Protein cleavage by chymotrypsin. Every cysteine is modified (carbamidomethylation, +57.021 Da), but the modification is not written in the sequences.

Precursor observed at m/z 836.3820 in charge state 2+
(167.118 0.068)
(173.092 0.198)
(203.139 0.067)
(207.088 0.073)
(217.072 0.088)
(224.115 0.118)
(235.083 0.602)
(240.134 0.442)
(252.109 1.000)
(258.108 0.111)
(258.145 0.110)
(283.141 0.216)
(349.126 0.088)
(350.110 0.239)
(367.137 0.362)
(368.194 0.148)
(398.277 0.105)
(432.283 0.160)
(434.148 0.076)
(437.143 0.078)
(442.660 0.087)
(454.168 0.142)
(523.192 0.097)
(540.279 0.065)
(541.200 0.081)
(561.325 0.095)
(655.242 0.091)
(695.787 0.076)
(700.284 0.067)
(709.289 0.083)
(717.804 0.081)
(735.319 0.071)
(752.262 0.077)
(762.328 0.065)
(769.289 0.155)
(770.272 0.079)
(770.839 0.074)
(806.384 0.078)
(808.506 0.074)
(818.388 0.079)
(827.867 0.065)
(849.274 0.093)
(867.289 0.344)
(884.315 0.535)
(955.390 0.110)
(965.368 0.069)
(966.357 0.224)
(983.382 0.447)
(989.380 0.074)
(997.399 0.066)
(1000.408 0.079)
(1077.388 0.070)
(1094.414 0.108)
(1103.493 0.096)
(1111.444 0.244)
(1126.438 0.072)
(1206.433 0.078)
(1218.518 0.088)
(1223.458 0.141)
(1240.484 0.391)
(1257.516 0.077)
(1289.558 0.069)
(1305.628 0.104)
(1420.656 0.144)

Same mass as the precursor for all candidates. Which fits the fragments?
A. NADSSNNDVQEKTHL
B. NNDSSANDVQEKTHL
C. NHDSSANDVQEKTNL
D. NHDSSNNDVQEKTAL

Answer: D (NHDSSNNDVQEKTAL). In terms of matched b and y ions, the counts are 1 for A, 1 for B, 7 for C and 18 for D.

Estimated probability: 99%
Matched peaks:
252.109 → b2
235.083 → b2-17
884.315 → b8
983.382 → b9
240.134 → int EK-18
1240.484 → b11
367.137 → b3
867.289 → b8-17
1111.444 → b10
350.110 → b3-17
966.357 → b9-17
173.092 → int TA
432.283 → y4
769.289 → b7
1420.656 → y13
454.168 → b4
1223.458 → b11-17
224.115 → a2
258.108 → int QE
955.390 → a9
258.145 → int EK
1094.414 → b10-17
1305.628 → y12
523.192 → b5-18
561.325 → y5
655.242 → b6
349.126 → b3-18
442.660 → b8^2
541.200 → b5
437.143 → b4-17
752.262 → b7-17
434.148 → b8-17^2
770.839 → b14^2
735.319 → b13^2
965.368 → b9-18
203.139 → y2
827.867 → p-17^2
762.328 → b14-17^2